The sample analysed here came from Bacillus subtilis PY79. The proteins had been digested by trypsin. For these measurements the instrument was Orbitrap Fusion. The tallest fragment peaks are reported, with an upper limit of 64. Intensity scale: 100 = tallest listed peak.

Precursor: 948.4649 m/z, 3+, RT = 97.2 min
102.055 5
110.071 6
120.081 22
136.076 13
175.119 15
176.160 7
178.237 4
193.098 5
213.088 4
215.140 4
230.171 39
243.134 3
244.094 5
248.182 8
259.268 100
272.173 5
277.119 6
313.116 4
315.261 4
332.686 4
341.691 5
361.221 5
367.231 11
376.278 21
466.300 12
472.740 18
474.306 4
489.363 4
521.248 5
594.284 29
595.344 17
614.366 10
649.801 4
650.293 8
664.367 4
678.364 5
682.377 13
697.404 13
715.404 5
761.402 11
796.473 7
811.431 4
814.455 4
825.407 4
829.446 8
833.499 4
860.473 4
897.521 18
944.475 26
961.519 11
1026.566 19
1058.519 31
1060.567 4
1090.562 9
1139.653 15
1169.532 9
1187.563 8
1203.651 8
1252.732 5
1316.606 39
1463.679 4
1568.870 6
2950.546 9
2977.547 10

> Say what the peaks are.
{"175.119": "y1 +R", "361.221": "y3 +SV", "474.306": "y4 +L", "678.364": "y6 +GM[+15.9949]", "825.407": "y7 +M[+15.9949]", "367.231": "b1 +[+229.1629]-H", "466.300": "b2 +V", "595.344": "b3 +E", "682.377": "b4 +S", "341.691": "b4(2+)", "829.446": "b5 +F", "944.475": "b6 +D", "472.740": "b6(2+)", "1058.519": "b7 +N", "1187.563": "b8 +E", "594.284": "b8(2+)", "1316.606": "b9 +E", "1463.679": "b10 +F", "614.366": "y6-CH4SO", "761.402": "y7-CH4SO", "860.473": "y8-CH4SO", "961.519": "y9-CH4SO", "1090.562": "y10-CH4SO", "1203.651": "y11-CH4SO", "664.367": "b4-H2O", "332.686": "b4-H2O(2+)", "811.431": "b5-H2O", "521.248": "b7-NH3(2+)", "649.801": "b9-H2O(2+)", "650.293": "b9-NH3(2+)", "215.140": "internal-LE-CO", "243.134": "internal-LE", "244.094": "internal-NE", "277.119": "internal-EF", "102.055": "imm(E)", "110.071": "imm(H)", "120.081": "imm(F)", "230.171": "cleaved tag"}

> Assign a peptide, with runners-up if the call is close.
* [+229.1629]-HVESFDNEEFLLETVM[+15.9949]GM[+15.9949]LSVR (high)

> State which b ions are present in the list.
b1, b2, b3, b4, b5, b6, b7, b8, b9 and b10.

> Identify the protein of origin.
Spore protein YabP (yabP, P37558), residues 34 to 55.